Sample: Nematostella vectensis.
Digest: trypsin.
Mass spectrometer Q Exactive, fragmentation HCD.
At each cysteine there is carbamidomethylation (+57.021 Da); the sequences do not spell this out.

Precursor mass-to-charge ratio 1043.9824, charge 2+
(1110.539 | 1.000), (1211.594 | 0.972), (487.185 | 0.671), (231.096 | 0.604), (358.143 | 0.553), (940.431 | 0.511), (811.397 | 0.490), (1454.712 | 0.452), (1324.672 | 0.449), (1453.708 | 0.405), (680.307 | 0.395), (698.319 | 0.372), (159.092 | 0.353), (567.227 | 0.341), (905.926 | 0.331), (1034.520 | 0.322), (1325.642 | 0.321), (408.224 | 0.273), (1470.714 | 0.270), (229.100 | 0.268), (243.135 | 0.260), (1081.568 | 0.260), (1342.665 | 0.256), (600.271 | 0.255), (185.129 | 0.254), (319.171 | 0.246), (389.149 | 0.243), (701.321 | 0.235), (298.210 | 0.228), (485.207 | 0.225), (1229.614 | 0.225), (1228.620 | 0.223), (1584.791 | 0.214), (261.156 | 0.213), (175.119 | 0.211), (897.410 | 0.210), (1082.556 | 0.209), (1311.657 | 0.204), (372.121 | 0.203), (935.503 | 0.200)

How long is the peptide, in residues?
Number of residues: 18.

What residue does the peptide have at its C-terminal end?
R, that is, arginine.

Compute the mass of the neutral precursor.
Mass (neutral) 2085.950 Da, computed as (m/z − 1.00728) × 2.

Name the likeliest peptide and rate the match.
{"EFPMEELTGIESYLESGR": "almost certain"}

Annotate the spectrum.
175.119 y1+, 319.171 y3+, 811.397 y7+, 940.431 y8+, 1110.539 y10+, 1211.594 y11+, 1324.672 y12+, 1453.708 y13+, 905.926 y16++, 897.410 y16-NH3++, 358.143 internal PME, 487.185 internal PMEE, 600.271 internal PMEEL, 1454.712 y13+ M+1

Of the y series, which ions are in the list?
y1, y3, y7, y8, y10, y11, y12, y13 and y16.